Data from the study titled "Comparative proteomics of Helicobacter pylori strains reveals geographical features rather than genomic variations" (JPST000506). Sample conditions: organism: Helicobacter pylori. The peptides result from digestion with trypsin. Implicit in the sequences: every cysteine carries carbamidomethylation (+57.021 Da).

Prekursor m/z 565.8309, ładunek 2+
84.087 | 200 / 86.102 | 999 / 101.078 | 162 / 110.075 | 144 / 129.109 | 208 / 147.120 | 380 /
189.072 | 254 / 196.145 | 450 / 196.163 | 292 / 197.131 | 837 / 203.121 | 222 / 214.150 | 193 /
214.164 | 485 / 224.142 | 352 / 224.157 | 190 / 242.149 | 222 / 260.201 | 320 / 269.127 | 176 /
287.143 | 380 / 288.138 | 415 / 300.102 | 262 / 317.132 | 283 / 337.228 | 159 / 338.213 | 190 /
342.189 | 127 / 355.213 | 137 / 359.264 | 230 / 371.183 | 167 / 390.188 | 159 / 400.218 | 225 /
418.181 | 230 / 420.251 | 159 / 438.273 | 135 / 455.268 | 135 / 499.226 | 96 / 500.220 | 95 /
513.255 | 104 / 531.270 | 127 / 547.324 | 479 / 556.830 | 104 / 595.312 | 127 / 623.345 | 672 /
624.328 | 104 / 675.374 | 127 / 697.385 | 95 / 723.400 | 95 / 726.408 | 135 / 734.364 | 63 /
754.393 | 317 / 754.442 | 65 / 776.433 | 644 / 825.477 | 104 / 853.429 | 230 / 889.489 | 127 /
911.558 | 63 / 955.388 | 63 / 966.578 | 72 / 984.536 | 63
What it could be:
#1 QLITQGMVLK	very strong, 99%
PTMs: none
Formula: C50H91N13O14S
Error: -5.0 ppm
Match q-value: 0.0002
Protein match: Leucine--tRNA ligase (leuS, P56457)
Protein's organism: Helicobacter pylori
Fragment annotation: 260.201 y2, 359.264 y3, 547.324 y5, 675.374 y6, 776.433 y7, 889.489 y8, 242.149 b2, 984.536 b9, 224.142 b2-H2O, 337.228 b3-H2O, 338.213 b3-NH3, 438.273 b4-H2O, 623.345 b6-H2O, 624.328 b6-NH3, 754.393 b7-H2O, 853.429 b8-H2O, 966.578 b9-H2O, 214.150 a2, 556.830 parent-H2O 2+, 288.138 GMV internal, 317.132 QGM internal, 400.218 ITQG internal